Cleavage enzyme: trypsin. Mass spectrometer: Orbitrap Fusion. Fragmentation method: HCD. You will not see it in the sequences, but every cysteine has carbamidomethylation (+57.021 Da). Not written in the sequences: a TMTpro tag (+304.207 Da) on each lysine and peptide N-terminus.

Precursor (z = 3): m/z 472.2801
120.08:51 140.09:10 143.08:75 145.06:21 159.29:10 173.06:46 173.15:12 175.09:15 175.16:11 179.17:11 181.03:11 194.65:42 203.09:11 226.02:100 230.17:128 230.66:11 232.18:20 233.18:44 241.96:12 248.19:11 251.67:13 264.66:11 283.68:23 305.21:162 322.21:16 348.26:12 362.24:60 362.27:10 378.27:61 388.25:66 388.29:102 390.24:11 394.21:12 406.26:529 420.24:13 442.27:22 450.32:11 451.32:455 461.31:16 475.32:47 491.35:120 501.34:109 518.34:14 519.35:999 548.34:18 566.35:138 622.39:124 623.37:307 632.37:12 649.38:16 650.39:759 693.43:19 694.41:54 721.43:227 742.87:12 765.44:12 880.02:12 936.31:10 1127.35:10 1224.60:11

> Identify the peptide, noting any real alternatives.
TLMAAGDK (99%)

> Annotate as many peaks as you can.
mz,ion
451.32,y1
566.35,y2
283.68,y2 2+
623.37,y3
694.41,y4
765.44,y5
406.26,b1
519.35,b2
650.39,b3
721.43,b4
548.34,y2-H2O
501.34,b2-H2O
632.37,b3-H2O
378.27,a1
491.35,a2
622.39,a3
693.43,a4
143.08,AA internal
145.06,GD-CO internal
173.06,GD internal
175.09,MA-CO internal
203.09,MA internal
305.21,cleaved tag

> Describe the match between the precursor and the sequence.
+2.7 ppm, based on a calculated m/z of 472.2788.

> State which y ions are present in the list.
y1, y2, y3, y4 and y5.